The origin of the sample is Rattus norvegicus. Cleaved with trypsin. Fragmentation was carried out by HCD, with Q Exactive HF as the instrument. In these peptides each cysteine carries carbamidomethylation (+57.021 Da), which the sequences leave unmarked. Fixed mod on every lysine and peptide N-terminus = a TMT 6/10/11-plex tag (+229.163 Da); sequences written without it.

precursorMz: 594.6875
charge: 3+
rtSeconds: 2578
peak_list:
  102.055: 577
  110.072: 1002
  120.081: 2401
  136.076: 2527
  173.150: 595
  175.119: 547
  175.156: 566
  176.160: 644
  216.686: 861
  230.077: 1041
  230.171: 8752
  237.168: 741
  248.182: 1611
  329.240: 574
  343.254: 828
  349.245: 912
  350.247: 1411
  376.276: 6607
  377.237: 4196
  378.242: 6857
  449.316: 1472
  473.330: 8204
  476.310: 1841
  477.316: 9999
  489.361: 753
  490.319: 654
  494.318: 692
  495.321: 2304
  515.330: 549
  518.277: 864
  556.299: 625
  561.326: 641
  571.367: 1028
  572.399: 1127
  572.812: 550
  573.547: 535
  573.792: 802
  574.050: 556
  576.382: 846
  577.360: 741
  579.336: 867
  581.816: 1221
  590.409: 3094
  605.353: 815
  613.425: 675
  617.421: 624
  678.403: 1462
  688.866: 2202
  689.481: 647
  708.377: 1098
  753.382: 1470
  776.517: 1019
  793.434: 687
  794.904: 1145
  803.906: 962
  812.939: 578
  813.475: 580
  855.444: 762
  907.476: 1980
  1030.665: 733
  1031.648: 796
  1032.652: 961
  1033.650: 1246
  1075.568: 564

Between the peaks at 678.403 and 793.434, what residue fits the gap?
With a residue mass of 115.027, asparagine (N) with deamidation matches the gap of 115.031.

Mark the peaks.
230.171: intact tag
376.276: y1
590.409: y3
136.076: immonium Y
495.321: y7^2+
907.476: b6
678.403: b4
572.399: y3-H2O
776.517: y5
579.336: b3
793.434: b5
689.481: y4
561.326: b3-H2O
329.240: b1
1075.568: b8-H2O

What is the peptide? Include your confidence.
- VYSVN[+0.9840]NVSVITK | 90%
- VYSVNN[+0.9840]VSVITK | 10%

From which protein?
Ankyrin repeat domain 13a (Ankrd13a, A0A8I5ZL63), residues 487 to 498.